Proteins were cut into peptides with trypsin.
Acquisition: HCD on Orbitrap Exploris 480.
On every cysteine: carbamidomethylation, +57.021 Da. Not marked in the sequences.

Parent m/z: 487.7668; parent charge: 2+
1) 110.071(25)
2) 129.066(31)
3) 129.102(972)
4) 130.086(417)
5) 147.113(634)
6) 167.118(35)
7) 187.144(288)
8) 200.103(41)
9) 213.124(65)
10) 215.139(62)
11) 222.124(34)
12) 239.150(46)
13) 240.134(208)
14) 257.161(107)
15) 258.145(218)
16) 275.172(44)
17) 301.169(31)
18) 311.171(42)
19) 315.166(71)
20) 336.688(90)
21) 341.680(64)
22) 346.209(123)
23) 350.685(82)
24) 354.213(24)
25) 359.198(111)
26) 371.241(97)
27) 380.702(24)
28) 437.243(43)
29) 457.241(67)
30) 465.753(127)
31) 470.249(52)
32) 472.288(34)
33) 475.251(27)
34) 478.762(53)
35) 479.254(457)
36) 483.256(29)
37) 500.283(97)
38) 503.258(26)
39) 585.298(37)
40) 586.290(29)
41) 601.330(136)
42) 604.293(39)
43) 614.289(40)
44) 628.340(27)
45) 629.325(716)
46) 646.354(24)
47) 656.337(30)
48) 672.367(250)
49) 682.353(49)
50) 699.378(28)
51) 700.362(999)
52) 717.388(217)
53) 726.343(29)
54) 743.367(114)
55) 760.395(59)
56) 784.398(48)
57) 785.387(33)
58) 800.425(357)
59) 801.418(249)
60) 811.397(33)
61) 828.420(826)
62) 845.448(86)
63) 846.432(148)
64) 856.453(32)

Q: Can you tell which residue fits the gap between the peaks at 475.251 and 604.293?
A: Gap 129.042: glutamate (E), residue mass 129.043.

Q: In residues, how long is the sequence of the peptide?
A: It contains 8 residues.

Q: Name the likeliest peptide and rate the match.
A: TLREEAQK
Conf.: 0.99
Runners-up: nothing close

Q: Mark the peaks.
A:
y1-18 129.102
y1-17 130.086
y1 147.113
a2 187.144
internal-AQ 200.103
b2 215.139
y2-18 257.161
y2-17 258.145
y2 275.172
b5^2 315.166
b6-18^2 341.680
y3 346.209
b6^2 350.685
b3-17 354.213
b3 371.241
y6^2 380.702
y7^2 437.243
y4-18 457.241
a4 472.288
y4 475.251
precursor-18^2 478.762
precursor-17^2 479.254
b4-17 483.256
b4 500.283
a5 601.330
y5 604.293
b5 629.325
a6 672.367
b6-18 682.353
b6 700.362
y6-17 743.367
y6 760.395
a7 800.425
b7-17 811.397
b7 828.420
y7-17 856.453

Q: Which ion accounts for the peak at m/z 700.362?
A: Identity of m/z 700.362: b6 - the first 6 residues (TLREEA), charge 1+.